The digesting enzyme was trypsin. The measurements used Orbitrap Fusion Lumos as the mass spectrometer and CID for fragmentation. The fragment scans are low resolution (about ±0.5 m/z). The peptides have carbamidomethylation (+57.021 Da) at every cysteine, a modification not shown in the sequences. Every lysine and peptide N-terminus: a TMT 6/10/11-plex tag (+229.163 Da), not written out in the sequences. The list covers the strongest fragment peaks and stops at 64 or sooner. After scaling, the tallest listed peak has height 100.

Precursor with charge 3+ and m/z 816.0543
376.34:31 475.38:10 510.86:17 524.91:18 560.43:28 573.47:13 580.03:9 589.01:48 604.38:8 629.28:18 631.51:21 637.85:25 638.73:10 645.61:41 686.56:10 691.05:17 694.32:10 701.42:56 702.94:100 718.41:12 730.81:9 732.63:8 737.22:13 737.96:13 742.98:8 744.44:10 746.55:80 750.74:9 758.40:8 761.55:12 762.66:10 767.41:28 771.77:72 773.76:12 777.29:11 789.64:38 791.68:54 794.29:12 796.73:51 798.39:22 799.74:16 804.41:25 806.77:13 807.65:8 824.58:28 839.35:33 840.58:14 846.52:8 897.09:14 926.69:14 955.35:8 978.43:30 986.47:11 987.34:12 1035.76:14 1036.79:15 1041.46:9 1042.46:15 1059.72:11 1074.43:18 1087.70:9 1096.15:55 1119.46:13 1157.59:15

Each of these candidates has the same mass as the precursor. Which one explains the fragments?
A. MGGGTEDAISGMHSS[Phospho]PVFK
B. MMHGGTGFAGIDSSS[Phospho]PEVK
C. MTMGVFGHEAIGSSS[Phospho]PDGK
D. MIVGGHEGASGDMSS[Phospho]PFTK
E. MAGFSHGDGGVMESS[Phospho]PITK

Option B, MMHGGTGFAGIDSSS[Phospho]PEVK. Compare the matched b and y ions: 6 for A, 22 for B, 5 for C, 6 for D and 5 for E.

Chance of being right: 0.95
Peak assignments: {"y1 +K": 376.34, "y2 +V": 475.38, "y3 +E": 604.38, "y4 +P": 701.42, "y6 +SS[Phospho]": 955.35, "y7 +S": 1042.46, "y8 +D": 1157.59, "y12^2": 773.76, "b3 +MMH": 629.28, "b8^2": 524.91, "b9 +A": 1119.46, "b9^2": 560.43, "b10^2 +G": 589.01, "b11^2 +I": 645.61, "b12^2 +D": 702.94, "b13^2 +S": 746.55, "b14^2 +S": 789.64, "b17^2 +S[Phospho]PE": 986.47, "b15-H3PO4^2": 824.58}